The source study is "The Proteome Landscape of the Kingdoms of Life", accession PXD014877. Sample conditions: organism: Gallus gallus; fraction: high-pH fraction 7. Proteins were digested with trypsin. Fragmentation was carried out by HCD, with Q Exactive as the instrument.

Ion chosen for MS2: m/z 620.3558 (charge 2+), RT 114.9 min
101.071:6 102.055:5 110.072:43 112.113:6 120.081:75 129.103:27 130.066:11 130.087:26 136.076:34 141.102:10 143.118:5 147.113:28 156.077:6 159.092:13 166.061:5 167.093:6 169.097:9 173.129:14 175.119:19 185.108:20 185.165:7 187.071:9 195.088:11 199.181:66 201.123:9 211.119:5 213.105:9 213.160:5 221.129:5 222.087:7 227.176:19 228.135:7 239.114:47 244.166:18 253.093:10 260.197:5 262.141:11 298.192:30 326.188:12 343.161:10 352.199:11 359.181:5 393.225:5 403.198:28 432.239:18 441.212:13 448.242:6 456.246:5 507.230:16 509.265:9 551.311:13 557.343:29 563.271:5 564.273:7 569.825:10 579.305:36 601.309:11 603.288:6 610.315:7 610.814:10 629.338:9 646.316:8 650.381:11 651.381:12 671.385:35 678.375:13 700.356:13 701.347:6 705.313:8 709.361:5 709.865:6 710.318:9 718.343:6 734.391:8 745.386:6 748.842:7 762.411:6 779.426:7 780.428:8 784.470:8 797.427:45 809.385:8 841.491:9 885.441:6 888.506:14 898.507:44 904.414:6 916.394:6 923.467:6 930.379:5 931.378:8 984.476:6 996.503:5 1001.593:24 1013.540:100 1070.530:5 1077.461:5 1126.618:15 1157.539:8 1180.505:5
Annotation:
  175.119 y1
  557.343 y5
  671.385 y6
  784.470 y7
  841.491 y8
  898.507 y9
  1013.540 y10
  1126.618 y11
  227.176 b2
  456.246 b5
  780.428 b8
  762.411 b8-H2O
  199.181 a2
  228.135 internal GGI
  343.161 internal LDGG
ID: ILDGGINPTALR, near certain, 99%
Calculated mass: 1238.6983 Da; Mass error: -1.0 ppm; Cleavages seen: 9 of 11; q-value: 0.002; Protein: Fatty acid synthase (FASN, P12276); Cleavage: one end was not made by the enzyme